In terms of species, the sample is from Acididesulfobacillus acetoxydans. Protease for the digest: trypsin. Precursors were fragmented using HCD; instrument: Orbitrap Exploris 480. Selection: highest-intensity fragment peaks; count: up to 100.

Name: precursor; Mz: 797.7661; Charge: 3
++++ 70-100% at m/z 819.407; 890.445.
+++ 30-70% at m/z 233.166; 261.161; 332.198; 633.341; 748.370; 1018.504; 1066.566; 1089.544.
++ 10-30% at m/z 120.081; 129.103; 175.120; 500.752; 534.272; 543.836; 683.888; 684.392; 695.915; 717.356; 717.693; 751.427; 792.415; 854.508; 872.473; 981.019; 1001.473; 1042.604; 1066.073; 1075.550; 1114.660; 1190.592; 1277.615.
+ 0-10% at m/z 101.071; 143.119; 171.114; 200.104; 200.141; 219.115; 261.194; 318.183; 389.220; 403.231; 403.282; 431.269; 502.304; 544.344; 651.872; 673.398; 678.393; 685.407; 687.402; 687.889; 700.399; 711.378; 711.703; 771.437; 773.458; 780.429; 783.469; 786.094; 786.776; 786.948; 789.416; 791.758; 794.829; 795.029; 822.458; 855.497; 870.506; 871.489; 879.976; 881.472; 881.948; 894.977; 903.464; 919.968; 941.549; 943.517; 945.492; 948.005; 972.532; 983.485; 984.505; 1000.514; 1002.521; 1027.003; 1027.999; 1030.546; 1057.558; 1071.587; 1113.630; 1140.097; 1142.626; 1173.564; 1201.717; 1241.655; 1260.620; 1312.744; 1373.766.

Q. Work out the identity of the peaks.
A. 175.120 (y1), 403.231 (y3), 534.272 (y4), 633.341 (y5), 748.370 (y6), 819.407 (y7), 890.445 (y8), 1018.504 (y9), 1089.544 (y10), 1190.592 (y11), 1277.615 (y12), 945.492 (y17(2+)), 981.019 (y18(2+)), 1030.546 (y19(2+)), 1066.073 (y20(2+)), 261.161 (b2), 332.198 (b3), 431.269 (b4), 502.304 (b5), 1114.660 (b10), 1201.717 (b11), 651.872 (b12(2+)), 1373.766 (b13), 687.402 (b13(2+)), 751.427 (b14(2+)), 786.948 (b15(2+)), 822.458 (b16(2+)), 879.976 (b17(2+)), 1001.473 (y9-NH3), 500.752 (y9-H2O(2+)), 1173.564 (y11-NH3), 1057.558 (y20-NH3(2+)), 870.506 (b8-NH3), 678.393 (b13-H2O(2+)), 233.166 (a2), 791.758 (precursor-H2O(3+)), 143.119 (int AV-CO), 171.114 (int AV), 200.104 (int AQ), 200.141 (int AK), 219.115 (int FA), 318.183 (int FAV), 389.220 (int FAVA), 101.071 (immonium Q), 120.081 (immonium F), 1066.566 (y20(2+)+i)

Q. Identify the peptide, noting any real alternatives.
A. IFAVAKKENISTAQAADVMLDR
Estimated confidence: 99%
Other candidates: nothing close

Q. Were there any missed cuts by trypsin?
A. The missed-cleavage count is 2, with no cut after K6 and K7.

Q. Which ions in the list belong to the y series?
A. y1, y3, y4, y5, y6, y7, y8, y9, y10, y11, y12, y17, y18, y19 and y20.

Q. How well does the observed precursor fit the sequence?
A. +5.7 ppm, based on a calculated m/z of 797.7615.

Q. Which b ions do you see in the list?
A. b2, b3, b4, b5, b10, b11, b12, b13, b14, b15, b16 and b17.